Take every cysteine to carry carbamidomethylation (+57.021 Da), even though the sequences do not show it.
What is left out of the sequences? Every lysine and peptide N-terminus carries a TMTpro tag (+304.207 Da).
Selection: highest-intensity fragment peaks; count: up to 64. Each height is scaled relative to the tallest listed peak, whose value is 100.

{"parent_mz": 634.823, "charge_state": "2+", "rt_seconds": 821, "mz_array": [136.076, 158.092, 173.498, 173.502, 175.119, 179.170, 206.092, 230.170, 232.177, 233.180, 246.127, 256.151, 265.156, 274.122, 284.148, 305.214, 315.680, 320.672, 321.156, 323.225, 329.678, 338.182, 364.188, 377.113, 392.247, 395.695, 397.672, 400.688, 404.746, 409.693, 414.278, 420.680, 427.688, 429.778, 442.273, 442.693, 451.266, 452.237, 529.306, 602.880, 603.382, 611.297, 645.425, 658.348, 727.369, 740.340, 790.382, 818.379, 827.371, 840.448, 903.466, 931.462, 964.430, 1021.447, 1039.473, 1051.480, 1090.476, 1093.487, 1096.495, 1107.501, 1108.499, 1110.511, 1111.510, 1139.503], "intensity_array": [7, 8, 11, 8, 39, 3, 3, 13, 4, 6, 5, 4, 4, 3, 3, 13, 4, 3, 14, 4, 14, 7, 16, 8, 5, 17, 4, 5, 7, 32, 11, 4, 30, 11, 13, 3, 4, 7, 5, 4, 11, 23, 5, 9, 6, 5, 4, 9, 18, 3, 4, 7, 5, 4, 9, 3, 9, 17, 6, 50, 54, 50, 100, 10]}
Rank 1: HSECIYR
Match confidence: 99%
Chemical formula: C48[13C]7H86N14[15N]2O16S; Cleavages seen: 6 of 6; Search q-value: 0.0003; Protein's organism: Rattus norvegicus; Neutral mass: 1267.631 Da
Annotation: 136.076 [Y immonium], 158.092 [y1-NH3], 175.119 [y1], 305.214 [tag ion], 321.156 [y2-NH3], 338.182 [y2], 377.113 [int(SEC)], 400.688 [b4-H2O++], 409.693 [b4++], 414.278 [a1], 442.273 [b1], 451.266 [y3], 529.306 [b2], 611.297 [y4], 658.348 [b3], 740.340 [y5], 790.382 [a4], 818.379 [b4], 827.371 [y6], 903.466 [a5], 931.462 [b5]

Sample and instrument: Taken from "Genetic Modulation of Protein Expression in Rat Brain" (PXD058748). Sample: Rattus norvegicus. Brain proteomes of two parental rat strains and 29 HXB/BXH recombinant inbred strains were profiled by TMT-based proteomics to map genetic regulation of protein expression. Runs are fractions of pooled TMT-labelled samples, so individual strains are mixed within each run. Conditions of this sample: material: whole brain. Digestion: trypsin. Measured on Orbitrap Fusion (HCD).